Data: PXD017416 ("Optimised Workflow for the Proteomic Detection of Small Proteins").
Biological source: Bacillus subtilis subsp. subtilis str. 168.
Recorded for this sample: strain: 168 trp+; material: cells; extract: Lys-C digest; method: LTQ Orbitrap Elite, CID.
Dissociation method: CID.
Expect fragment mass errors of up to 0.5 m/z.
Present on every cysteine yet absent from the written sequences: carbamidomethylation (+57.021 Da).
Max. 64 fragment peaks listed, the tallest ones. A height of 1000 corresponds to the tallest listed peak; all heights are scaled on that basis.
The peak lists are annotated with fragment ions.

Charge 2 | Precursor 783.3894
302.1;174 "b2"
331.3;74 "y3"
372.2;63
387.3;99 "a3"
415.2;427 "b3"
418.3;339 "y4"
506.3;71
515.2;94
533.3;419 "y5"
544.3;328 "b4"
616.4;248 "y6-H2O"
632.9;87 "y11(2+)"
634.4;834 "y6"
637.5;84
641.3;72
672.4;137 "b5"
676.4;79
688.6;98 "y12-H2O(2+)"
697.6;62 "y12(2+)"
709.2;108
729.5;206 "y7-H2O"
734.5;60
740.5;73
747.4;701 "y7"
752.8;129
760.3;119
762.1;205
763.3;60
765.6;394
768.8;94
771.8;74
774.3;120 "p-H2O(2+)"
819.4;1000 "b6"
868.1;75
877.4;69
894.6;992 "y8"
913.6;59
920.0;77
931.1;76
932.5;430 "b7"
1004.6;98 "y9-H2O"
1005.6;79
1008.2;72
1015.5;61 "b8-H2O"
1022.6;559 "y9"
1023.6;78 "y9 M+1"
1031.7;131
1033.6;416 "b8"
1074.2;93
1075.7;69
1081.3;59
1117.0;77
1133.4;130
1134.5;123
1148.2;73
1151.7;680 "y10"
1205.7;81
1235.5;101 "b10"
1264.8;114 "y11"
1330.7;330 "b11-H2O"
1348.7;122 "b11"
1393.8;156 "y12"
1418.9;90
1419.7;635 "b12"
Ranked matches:
1) [Carbamyl]-EEIEQFLTDSLAK | probable, 90%
Mods: carbamylation on the N-terminus; Intensity explained: 76%; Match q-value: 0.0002; Taxon: Bacillus subtilis; Measured neutral mass: 1564.764 Da; Residues the ladder does not order: none